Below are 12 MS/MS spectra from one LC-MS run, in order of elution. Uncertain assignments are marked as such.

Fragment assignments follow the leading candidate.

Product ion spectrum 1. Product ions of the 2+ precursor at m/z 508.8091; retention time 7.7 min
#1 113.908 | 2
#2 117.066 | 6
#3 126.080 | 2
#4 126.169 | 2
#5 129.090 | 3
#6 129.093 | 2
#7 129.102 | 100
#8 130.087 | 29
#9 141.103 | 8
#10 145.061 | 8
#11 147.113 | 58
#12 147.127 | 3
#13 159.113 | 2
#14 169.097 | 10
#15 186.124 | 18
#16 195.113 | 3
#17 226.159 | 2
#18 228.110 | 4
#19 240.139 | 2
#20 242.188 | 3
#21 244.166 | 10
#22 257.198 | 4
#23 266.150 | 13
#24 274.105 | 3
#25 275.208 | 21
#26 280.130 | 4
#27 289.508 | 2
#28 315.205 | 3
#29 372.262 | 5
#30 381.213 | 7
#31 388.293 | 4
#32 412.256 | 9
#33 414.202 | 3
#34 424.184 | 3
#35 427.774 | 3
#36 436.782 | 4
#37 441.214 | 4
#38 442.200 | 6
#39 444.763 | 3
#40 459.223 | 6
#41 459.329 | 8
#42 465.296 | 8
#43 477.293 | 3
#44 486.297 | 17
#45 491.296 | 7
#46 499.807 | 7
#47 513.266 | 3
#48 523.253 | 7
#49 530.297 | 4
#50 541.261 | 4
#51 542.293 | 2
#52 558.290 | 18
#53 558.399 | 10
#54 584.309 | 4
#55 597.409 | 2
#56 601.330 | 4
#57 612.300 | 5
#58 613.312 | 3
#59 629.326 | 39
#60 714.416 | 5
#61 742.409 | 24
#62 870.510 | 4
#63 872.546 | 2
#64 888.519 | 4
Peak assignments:
mz,ion
147.113,y1 +K
275.208,y2 +K
388.293,y3 +I
459.329,y4 +A
558.399,y5 +V
372.262,y6++ +K[Carbamidomethyl]
872.546,y7 +E
436.782,y7++
465.296,y8++ +G
145.061,b2 +SG
274.105,b3 +E
459.223,b4 +K[Carbamidomethyl]
558.290,b5 +V
629.326,b6 +A
742.409,b7 +I
870.510,b8 +K
129.102,y1-H2O
130.087,y1-NH3
257.198,y2-H2O
427.774,y7-H2O++
441.214,b4-H2O
442.200,b4-NH3
541.261,b5-NH3
612.300,b6-NH3
117.066,a2
530.297,a5
601.330,a6
714.416,a7
499.807,prec-H2O++
242.188,int IK
Proposed peptides:
1. SGEK[Carbamidomethyl]VAIKK (prob. 75%)
2. anything else (prob. 25%)

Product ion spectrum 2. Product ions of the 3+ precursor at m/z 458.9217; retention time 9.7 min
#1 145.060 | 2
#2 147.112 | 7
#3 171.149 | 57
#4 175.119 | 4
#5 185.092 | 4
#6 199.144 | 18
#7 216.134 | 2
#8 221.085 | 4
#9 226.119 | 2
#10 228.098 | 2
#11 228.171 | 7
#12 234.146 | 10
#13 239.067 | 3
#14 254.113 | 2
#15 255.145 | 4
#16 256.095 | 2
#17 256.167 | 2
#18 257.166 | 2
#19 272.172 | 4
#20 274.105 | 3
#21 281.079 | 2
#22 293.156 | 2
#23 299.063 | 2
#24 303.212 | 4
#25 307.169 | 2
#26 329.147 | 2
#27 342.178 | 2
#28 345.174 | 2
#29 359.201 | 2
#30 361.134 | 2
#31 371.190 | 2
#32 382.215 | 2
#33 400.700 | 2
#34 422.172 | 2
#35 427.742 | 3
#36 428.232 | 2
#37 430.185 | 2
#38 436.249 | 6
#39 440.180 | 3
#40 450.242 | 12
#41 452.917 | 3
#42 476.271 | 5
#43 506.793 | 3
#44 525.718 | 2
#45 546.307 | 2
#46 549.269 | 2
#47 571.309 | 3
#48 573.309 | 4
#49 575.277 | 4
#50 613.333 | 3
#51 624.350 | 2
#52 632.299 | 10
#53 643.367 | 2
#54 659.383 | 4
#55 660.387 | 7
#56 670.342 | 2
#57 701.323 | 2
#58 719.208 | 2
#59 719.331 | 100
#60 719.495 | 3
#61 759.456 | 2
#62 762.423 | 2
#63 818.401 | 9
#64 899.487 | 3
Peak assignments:
mz,ion
147.112,y1 +K
234.146,y2 +S
476.271,y4 +IE
613.333,y5 +H
307.169,y5++
427.742,y7++ +QL
573.309,y9++ +H[Carbamidomethyl]P
762.423,b6
899.487,b7 +H
450.242,b7++
506.793,b8++ +I
571.309,b9++ +E
216.134,y2-H2O
345.174,y3-H2O
452.917,prec-H2O+++
Proposed peptides:
1. TKH[Carbamidomethyl]PQLHIESK (prob. 65%)
2. TK[Carbamidomethyl]HPQLHIESK (prob. 5%)
3. anything else (prob. 30%)
The peaks do not settle the modification site.

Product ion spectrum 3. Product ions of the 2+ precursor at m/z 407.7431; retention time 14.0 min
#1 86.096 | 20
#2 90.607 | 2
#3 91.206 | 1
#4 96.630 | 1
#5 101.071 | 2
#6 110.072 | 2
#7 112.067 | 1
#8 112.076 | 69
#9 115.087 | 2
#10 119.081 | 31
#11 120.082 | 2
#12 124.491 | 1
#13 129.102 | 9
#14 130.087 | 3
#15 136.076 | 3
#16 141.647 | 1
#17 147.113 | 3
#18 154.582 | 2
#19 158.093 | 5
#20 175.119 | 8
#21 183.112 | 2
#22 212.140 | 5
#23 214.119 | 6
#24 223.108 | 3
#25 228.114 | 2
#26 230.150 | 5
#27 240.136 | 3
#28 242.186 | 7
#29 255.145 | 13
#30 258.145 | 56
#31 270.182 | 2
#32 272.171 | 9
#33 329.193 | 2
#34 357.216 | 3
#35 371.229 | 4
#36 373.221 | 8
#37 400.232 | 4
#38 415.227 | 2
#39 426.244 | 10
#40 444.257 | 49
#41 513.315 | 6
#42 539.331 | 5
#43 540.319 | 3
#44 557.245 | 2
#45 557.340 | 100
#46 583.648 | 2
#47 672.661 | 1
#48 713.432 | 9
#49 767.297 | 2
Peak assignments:
mz,ion
175.119,y1 +R
272.171,y2 +P
373.221,y3 +T
444.257,y4 +A
557.340,y5 +I
713.432,y6 +K[Formyl]
357.216,y6++
258.145,b2 +TK[Formyl]
371.229,b3 +I
158.093,y1-NH3
255.145,y2-NH3
426.244,y4-H2O
214.119,y4-NH3++
539.331,y5-H2O
540.319,y5-NH3
240.136,b2-H2O
230.150,a2
242.186,int K[Formyl]I-CO
270.182,int K[Formyl]I
86.096,Imm-L/I
Proposed peptides:
1. TK[Formyl]IATPR (prob. 90%)
Calculated mass: 813.4709 Da | Bond coverage: 6 of 6 | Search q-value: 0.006 | Protein's organism: Homo sapiens

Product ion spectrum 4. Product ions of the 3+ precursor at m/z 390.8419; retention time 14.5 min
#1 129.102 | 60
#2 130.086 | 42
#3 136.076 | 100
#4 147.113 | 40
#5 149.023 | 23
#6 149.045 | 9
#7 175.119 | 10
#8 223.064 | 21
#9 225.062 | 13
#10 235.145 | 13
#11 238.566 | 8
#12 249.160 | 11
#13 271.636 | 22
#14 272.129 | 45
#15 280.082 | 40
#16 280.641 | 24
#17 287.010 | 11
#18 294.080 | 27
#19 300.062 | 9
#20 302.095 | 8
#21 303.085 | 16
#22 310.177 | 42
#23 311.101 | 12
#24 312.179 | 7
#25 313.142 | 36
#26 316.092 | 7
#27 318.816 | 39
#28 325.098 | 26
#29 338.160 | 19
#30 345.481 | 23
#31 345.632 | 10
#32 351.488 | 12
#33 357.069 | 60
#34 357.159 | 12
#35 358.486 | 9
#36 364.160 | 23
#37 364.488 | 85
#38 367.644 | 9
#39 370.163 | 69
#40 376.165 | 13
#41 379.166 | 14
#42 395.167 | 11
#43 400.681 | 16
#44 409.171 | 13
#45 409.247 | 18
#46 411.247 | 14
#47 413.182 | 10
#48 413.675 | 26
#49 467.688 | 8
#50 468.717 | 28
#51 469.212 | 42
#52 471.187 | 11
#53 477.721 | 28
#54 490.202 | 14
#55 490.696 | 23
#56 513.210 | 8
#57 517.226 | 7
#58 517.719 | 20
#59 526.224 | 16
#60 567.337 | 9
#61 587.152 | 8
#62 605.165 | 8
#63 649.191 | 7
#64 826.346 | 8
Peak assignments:
mz,ion
147.113,y1 +K
310.177,y2 +Y
409.247,y3 +V
357.159,y9+++
225.062,b4++
649.191,b6 +AE
325.098,b6++
129.102,y1-H2O
130.086,y1-NH3
526.224,y9-H2O++
316.092,b6-H2O++
395.167,int HGAE
136.076,Imm-Y
Proposed peptides:
1. TDHGAEIVYK + a calcium ion in place of two protons (+37.947 Da) (site open) (prob. 90%)
Protein's organism: Homo sapiens

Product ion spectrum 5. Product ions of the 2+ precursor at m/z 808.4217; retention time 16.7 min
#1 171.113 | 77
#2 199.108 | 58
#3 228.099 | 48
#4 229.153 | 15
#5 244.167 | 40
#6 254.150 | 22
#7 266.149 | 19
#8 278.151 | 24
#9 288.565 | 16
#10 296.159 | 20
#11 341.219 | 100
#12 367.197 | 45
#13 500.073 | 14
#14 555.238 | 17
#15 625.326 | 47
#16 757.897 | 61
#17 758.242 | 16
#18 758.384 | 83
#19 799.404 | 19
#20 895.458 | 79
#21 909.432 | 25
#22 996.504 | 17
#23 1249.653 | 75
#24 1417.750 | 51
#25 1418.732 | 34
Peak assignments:
mz,ion
244.167,y2 +PK
341.219,y3 +P
895.458,y9
996.504,y10 +T
1249.653,y12 +PK[Formyl]
625.326,y12++
1417.750,y14 +PA
757.897,y15++ +P
199.108,b2 +TP
296.159,b3 +P
367.197,b4 +A
278.151,b3-H2O
171.113,a2
254.150,int PK[Formyl]
266.149,int PPA
555.238,int PPSSGE
Proposed peptides:
1. TPPAPK[Formyl]TPPSSGEPPK (prob. 90%)
Calculated mass: 1614.8253 Da | Bond coverage: 8 of 15 | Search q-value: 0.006 | Protein's organism: Homo sapiens

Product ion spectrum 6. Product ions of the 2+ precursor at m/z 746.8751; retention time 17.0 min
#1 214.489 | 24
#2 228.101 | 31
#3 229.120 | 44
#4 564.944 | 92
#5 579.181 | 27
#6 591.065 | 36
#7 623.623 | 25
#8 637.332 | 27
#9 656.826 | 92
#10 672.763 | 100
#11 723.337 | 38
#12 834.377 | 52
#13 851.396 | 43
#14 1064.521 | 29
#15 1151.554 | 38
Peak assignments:
mz,ion
1064.521,y9
1151.554,y10 +S
229.120,b2 +LD
834.377,y7-NH3
Proposed peptides:
1. LDLSNVQSK[Carbamidomethyl]C[Carbamidomethyl]GSK (prob. 35%)
2. anything else (prob. 65%)

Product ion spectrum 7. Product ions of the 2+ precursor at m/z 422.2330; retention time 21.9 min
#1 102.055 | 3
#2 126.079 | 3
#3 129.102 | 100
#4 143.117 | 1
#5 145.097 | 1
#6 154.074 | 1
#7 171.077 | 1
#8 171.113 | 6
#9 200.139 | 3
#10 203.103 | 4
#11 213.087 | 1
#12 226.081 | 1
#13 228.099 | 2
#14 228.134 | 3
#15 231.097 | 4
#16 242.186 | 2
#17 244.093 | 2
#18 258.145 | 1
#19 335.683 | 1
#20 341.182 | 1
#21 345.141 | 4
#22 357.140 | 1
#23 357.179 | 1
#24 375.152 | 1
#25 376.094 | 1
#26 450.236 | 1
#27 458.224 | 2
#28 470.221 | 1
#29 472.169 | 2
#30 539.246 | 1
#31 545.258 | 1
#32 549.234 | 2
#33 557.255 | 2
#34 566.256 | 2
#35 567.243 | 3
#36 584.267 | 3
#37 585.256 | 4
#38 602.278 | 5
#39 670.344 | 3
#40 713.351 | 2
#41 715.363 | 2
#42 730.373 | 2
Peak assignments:
mz,ion
602.278,y5
715.363,y6 +L
242.186,b2 +KL
129.102,y1-H2O
341.182,y3-NH3
584.267,y5-H2O
585.256,y5-NH3
102.055,Imm-E
Proposed peptides:
1. KLEDNPK (prob. 40%)
2. anything else (prob. 60%)

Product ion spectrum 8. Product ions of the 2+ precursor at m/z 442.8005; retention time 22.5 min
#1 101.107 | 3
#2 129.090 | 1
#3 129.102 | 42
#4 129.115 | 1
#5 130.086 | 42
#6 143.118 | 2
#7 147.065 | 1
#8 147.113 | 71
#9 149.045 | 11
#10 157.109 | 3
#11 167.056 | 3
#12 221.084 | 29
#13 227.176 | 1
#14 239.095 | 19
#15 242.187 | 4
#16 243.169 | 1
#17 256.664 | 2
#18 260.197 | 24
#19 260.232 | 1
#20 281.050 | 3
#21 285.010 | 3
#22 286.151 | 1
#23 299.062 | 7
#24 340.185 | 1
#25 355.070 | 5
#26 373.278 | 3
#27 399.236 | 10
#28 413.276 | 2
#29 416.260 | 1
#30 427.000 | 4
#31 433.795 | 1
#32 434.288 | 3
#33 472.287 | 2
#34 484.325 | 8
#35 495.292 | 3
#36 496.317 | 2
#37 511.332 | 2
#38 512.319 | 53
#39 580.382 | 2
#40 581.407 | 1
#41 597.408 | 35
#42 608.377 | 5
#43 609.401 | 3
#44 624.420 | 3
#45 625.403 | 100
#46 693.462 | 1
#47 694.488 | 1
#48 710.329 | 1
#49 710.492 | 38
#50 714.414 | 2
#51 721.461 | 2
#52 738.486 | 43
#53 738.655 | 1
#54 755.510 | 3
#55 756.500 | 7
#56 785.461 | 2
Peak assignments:
mz,ion
147.113,y1 +K
260.197,y2 +L
373.278,y3 +L
286.151,b2 +RE
399.236,b3 +L
512.319,b4 +L
256.664,b4++
625.403,b5 +L
738.486,b6 +L
129.102,y1-H2O
130.086,y1-NH3
242.187,y2-H2O
243.169,y2-NH3
495.292,b4-NH3
608.377,b5-NH3
721.461,b6-NH3
129.115,a1
484.325,a4
597.408,a5
710.492,a6
433.795,prec-H2O++
434.288,prec-NH3++
227.176,int LL
101.107,Imm-K
Proposed peptides:
1. RELLLLK (prob. 98%)
Calculated mass: 883.5855 Da | Bond coverage: 5 of 6 | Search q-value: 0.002 | Protein's organism: Homo sapiens | Peptide ends: one end was not made by the enzyme

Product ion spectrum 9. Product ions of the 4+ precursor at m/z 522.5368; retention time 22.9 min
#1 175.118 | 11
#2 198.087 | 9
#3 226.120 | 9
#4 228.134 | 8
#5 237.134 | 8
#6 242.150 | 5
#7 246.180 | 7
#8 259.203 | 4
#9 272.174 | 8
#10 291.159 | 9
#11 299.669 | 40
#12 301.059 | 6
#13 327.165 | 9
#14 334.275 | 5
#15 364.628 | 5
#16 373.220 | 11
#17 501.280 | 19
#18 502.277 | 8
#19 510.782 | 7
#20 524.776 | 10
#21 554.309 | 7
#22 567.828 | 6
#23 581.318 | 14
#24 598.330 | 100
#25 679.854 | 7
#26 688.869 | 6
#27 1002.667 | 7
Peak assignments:
mz,ion
175.118,y1 +R
272.174,y2 +P
373.220,y3 +T
501.280,y4 +Q
598.330,y5 +P
299.669,y5++
228.134,b2 +LN
524.776,b9++
581.318,b10++ +I
688.869,b12++ +QS
291.159,b5-H2O++
327.165,b6-NH3++
679.854,b12-H2O++
226.120,int PQ
242.150,int IQ
Proposed peptides:
1. LND[Carbamidomethyl]KAAKSYIQSLPQTPR (prob. 25%)
2. LNDK[Carbamidomethyl]AAKSYIQSLPQTPR (prob. 20%)
3. LNDKAAK[Carbamidomethyl]SYIQSLPQTPR (prob. 20%)
4. [Carbamidomethyl]-LNDKAAKSYIQSLPQTPR (prob. 5%)
5. anything else (prob. 30%)
The peaks do not settle the modification site.

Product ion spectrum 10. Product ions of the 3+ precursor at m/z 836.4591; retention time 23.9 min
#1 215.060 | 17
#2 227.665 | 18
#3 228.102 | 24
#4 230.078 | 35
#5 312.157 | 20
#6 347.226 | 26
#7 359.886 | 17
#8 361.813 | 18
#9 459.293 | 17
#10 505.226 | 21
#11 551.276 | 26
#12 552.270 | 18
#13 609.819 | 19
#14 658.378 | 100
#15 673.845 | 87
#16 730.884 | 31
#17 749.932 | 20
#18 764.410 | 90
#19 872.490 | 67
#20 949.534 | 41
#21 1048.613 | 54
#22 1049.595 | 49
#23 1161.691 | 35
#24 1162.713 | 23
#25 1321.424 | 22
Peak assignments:
mz,ion
347.226,y3 +LSK
658.378,y6 +PVD
949.534,y8 +YK
1048.613,y9 +V
1161.691,y10 +I
872.490,y17++
230.078,b2 +DN
764.410,b6
609.819,b12++
673.845,b13++ +Q
551.276,b11-H2O++
312.157,int PVD
Proposed peptides:
1. DNIKH[Carbamidomethyl]VPGGGSVQIVYKPVDLSK (prob. 20%)
2. DNIK[Carbamidomethyl]HVPGGGSVQIVYKPVDLSK (prob. 15%)
3. anything else (prob. 65%)
The peaks do not settle the modification site.

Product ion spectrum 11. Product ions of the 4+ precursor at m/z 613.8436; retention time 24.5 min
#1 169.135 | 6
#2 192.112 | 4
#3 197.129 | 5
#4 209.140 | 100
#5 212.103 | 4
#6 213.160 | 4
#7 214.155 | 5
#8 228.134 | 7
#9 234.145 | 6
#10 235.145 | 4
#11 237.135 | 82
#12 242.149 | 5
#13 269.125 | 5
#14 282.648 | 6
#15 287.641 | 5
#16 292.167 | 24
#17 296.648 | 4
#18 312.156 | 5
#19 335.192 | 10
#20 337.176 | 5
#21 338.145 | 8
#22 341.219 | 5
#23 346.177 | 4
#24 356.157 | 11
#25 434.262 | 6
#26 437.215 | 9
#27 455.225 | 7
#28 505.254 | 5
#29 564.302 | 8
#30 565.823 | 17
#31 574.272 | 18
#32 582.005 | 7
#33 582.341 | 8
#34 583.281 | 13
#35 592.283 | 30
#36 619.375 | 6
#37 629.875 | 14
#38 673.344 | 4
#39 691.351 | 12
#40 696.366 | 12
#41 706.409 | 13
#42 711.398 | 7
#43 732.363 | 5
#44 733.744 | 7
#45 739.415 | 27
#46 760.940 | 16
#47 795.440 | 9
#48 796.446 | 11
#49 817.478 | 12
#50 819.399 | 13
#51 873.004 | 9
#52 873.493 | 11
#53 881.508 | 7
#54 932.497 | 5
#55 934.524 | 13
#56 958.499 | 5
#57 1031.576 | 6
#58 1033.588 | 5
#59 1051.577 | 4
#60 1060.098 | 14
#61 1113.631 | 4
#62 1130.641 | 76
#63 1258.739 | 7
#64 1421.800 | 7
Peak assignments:
mz,ion
234.145,y2 +SK
335.192,y3 +T
434.262,y4 +V
619.375,y5 +K[Carbamidomethyl]
706.409,y6 +S
934.524,y8 +DL
1033.588,y9 +V
1130.641,y10 +P
565.823,y10++
1258.739,y11 +K
629.875,y11++
1421.800,y12 +Y
711.398,y12++
760.940,y13++ +V
817.478,y14++ +I
881.508,y15++ +Q
1060.098,y20++
739.415,y21+++ +P
237.135,b2 +HV
505.254,b6
592.283,b7 +S
296.648,b7++
691.351,b8 +V
346.177,b8++
819.399,b9 +Q
932.497,b10 +I
1031.576,b11 +V
1113.631,y10-NH3
873.004,y15-NH3++
1051.577,y20-NH3++
574.272,b7-H2O
287.641,b7-H2O++
673.344,b8-H2O
337.176,b8-H2O++
209.140,a2
169.135,int VP-CO
197.129,int VP
212.103,int PGG
213.160,int IV
214.155,int QI-CO
228.134,int VQ
242.149,int QI
269.125,int PGGG
292.167,int YK
312.156,int PVD
341.219,int VQI
356.157,int PGGGS
455.225,int PGGGSV
Proposed peptides:
1. HVPGGGSVQIVYKPVDLSK[Carbamidomethyl]VTSK (prob. 90%)
Calculated mass: 2451.3486 Da | Bond coverage: 17 of 22 | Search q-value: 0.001 | Protein's organism: Homo sapiens

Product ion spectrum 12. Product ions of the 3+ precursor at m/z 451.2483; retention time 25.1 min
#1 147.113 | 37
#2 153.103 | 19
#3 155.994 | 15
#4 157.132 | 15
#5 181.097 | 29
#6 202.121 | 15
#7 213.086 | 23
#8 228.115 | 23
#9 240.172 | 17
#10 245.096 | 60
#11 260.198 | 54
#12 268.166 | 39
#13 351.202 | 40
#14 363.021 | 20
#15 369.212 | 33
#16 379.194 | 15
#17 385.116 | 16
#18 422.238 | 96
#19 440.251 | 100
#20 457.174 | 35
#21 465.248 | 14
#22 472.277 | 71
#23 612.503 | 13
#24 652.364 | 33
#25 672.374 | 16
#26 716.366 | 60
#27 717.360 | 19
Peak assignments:
mz,ion
147.113,y1 +K
260.198,y2 +L
472.277,y4 +PD
716.366,y6 +PM[Oxidation]
268.166,b2 +[Delta:H(2)C(2)]-LQ
369.212,b3 +T
440.251,b4 +A
652.364,y6-CH4SO
351.202,b3-H2O
422.238,b4-H2O
240.172,a2
213.086,int PD
245.096,int PM[Oxidation]
457.174,int PM[Oxidation]PD
Proposed peptides:
1. [Delta:H(2)C(2)]-LQTAPVPM[Oxidation]PDLK (prob. 80%)
2. [Delta:H(2)C(2)]-LQTAPVP[Oxidation]MPDLK (prob. 5%)
The peaks do not settle the modification site.
Protein's organism: Homo sapiens

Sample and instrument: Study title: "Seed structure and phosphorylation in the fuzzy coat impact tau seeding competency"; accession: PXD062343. The sample is from Homo sapiens. The study asks how tau filament core structure and phosphorylation of the disordered fuzzy coat affect tau seeding in primary neurons and mice. For the proteomics part, tau was phosphorylated in vitro with single kinases (CK1 delta, GSK3 beta, SAPK4) or a combination of all three. Excised gel bands were analysed by LC-MS/MS to map phosphorylation sites against untreated tau, with one run per treatment. Protease: trypsin. The mass spectrometer used was Orbitrap Exploris 480, with HCD as the fragmentation method.